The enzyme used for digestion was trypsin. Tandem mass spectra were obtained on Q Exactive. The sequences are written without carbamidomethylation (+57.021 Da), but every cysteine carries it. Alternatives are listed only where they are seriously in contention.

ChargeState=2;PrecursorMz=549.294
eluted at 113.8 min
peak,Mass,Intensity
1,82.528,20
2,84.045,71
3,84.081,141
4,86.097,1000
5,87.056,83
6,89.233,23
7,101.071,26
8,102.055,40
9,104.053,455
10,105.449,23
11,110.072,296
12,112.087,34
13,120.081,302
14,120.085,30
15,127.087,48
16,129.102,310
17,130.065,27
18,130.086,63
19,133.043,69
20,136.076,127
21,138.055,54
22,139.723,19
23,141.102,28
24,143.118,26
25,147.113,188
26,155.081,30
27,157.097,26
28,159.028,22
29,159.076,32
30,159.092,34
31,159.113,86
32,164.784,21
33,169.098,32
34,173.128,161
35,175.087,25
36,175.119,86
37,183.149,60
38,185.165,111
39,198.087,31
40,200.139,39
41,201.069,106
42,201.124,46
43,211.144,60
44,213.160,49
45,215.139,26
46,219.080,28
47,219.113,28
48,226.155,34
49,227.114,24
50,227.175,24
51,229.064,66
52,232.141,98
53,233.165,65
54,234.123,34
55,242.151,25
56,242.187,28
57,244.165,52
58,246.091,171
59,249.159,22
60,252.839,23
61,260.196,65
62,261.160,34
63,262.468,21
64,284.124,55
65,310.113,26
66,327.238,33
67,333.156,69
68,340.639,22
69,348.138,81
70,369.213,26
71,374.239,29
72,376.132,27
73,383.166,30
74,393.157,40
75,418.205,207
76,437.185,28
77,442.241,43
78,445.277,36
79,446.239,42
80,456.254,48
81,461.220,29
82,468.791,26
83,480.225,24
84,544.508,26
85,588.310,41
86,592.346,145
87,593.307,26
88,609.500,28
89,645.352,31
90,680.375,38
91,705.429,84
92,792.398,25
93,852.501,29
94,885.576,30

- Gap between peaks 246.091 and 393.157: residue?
  Gap of 147.066 observed, consistent with residue mass 147.068 for phenylalanine (F).

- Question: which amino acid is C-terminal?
  K, that is, lysine.

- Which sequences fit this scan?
  MNFLFANLK
Chance of being right: 99%

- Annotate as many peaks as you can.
    84.081 imm. K-NH3
  86.097 imm. L/I
  87.056 imm. N
  104.053 imm. M
  120.081 imm. F
  129.102 y(1)-H2O
  130.086 y(1)-NH3
  147.113 y(1)
  229.064 b(2)-NH3
  242.187 y(2)-H2O
  246.091 b(2)
  260.196 y(2)
  333.156 FAN internal
  374.239 y(3)
  376.132 b(3)-NH3
  393.157 b(3)
  445.277 y(4)
  446.239 LFAN internal
  592.346 y(5)
  705.429 y(6)
  852.501 y(7)

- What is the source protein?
  TBC1 domain family member 9B (LOC127374467, A0A8P4KN37), residues 374 to 382.

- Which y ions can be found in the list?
  y1, y2, y3, y4, y5, y6 and y7.

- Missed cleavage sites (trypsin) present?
  No missed sites.

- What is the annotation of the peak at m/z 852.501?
  You are looking at y(7) at m/z 852.501, which corresponds to the last 7 residues (FLFANLK), charge 1+.